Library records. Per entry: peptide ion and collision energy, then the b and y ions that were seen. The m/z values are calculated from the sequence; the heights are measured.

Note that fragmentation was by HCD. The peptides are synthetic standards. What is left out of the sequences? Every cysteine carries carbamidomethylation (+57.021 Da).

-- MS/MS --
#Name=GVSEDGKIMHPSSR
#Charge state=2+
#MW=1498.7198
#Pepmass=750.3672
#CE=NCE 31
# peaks
157.10,9% [b(2)]
175.12,14% [y(1)]
244.13,9% [b(3)]
349.18,5% [y(3)]
446.24,100% [y(4)]
506.77,41% [y(9) 2+]
564.28,23% [y(10) 2+]
583.29,55% [y(5)]
619.80,5% [b(12) 2+]
628.81,9% [y(11) 2+]
672.32,55% [y(12) 2+]
673.32,9% [b(7)]
714.34,64% [y(6)]
721.86,14% [y(13) 2+]
786.40,23% [b(8)]
827.42,64% [y(7)]
917.44,18% [b(9)]
955.51,9% [y(8)]
1012.54,27% [y(9)]
1054.50,41% [b(10)]
1127.56,18% [y(10)]
1343.64,14% [y(12)]

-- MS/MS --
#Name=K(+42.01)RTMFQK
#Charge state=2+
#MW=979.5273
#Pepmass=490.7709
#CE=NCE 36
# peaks
147.11,44% [y(1)]
275.17,6% [y(2)]
280.15,6% [b(4) 2+]
327.21,8% [b(2)]
422.24,3% [y(3)]
428.26,23% [b(3)]
559.30,100% [b(4)]
654.33,2% [y(5)]
706.37,92% [b(5)]
834.43,40% [b(6)]

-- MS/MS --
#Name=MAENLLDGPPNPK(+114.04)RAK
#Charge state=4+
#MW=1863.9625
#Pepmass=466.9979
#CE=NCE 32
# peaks
147.11,6% [y(1)]
203.08,11% [b(2)]
218.15,3% [y(2)]
332.13,13% [b(3)]
341.20,4% [y(8) 3+]
357.22,6% [y(5) 2+]
374.25,5% [y(3)]
414.25,5% [y(6) 2+]
446.17,34% [b(4)]
462.77,30% [y(7) 2+]
511.30,61% [y(8) 2+]
539.81,82% [y(9) 2+]
559.25,52% [b(5)]
597.32,100% [y(10) 2+]
653.86,12% [y(11) 2+]
713.44,46% [y(5)]
767.43,2% [y(13) 2+]
827.48,14% [y(6)]
924.54,57% [y(7)]

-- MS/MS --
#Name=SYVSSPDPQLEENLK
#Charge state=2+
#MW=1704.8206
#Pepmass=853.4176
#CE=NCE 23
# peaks
147.11,7% [y(1)]
251.10,60% [b(2)]
350.17,28% [b(3)]
437.20,12% [b(4)]
503.28,8% [y(4)]
524.24,19% [b(5)]
591.80,20% [y(10) 2+]
632.33,7% [y(5)]
635.32,16% [y(11) 2+]
678.84,8% [y(12) 2+]
728.37,22% [y(13) 2+]
745.41,7% [y(6)]
970.52,33% [y(8)]
1182.60,100% [y(10)]
1269.63,17% [y(11)]
1356.66,33% [y(12)]
1455.73,6% [y(13)]

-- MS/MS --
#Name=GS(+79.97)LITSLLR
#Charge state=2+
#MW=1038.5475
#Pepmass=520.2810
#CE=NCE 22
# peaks
175.12,5% [y(1)]
225.03,2% [b(2)]
288.20,6% [y(2)]
338.11,3% [b(3)]
351.73,1% [y(6) 2+]
401.29,7% [y(3)]
408.27,2% [y(7) 2+]
451.20,7% [b(4)]
488.32,26% [y(4)]
552.24,1% [b(5)]
589.37,100% [y(5)]
702.45,37% [y(6)]
815.53,4% [y(7)]

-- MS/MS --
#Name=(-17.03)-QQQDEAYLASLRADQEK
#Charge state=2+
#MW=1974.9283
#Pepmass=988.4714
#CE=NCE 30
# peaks
147.11,15% [y(1)]
240.10,24% [b(2)]
276.16,12% [y(2)]
368.16,65% [b(3)]
404.21,24% [y(3)]
483.18,76% [b(4)]
509.27,2% [y(9) 2+]
519.24,8% [y(4)]
565.81,5% [y(10) 2+]
590.28,10% [y(5)]
612.23,81% [b(5)]
647.34,17% [y(11) 2+]
682.86,21% [y(12) 2+]
683.26,100% [b(6)]
729.35,2% [b(13) 2+]
746.38,18% [y(6)]
747.38,45% [y(13) 2+]
804.90,11% [y(14) 2+]
846.33,28% [b(7)]
859.46,16% [y(7)]
868.93,9% [y(15) 2+]
946.50,60% [y(8)]
959.41,8% [b(8)]
1017.53,85% [y(9)]
1030.45,3% [b(9)]
1130.62,65% [y(10)]
1293.68,50% [y(11)]
1364.72,30% [y(12)]
1386.66,6% [b(12)]
1457.70,3% [b(13)]
1493.76,8% [y(13)]
1572.73,22% [b(14)]
1608.79,9% [y(14)]
1700.79,6% [b(15)]
1829.83,6% [b(16)]

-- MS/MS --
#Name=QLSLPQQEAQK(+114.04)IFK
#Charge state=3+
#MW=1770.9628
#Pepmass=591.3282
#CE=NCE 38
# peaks
147.11,63% [y(1)]
242.15,40% [b(2)]
294.18,100% [y(2)]
329.18,26% [b(3)]
407.27,34% [y(3)]
617.33,8% [y(9) 2+]
649.40,66% [y(4)]
665.86,55% [y(10) 2+]
667.38,11% [b(6)]
777.46,38% [y(5)]
813.44,6% [b(13) 2+]
848.50,78% [y(6)]
977.54,62% [y(7)]
1105.60,54% [y(8)]
1233.66,7% [y(9)]
1330.71,9% [y(10)]

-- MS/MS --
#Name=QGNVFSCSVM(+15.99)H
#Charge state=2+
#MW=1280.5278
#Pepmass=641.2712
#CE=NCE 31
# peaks
156.08,100% [y(1)]
186.09,11% [b(2)]
300.13,20% [b(3)]
303.11,21% [y(2)]
399.20,6% [b(4)]
402.18,6% [y(3)]
489.21,11% [y(4)]
649.24,12% [y(5)]
736.28,36% [y(6)]
883.34,39% [y(7)]
982.41,7% [y(8)]
1096.46,4% [y(9)]
1153.48,3% [y(10)]

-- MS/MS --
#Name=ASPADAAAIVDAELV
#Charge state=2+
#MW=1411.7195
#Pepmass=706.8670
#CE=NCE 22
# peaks
118.09,7% [y(1)]
231.17,45% [y(2)]
513.23,16% [b(6)]
546.28,17% [y(5)]
584.27,30% [b(7)]
645.35,79% [y(6)]
655.30,62% [b(8)]
758.43,35% [y(7)]
768.39,100% [b(9)]
829.47,12% [y(8)]
867.46,30% [b(10)]
982.48,12% [b(11)]
1053.52,11% [b(12)]
1182.56,77% [b(13)]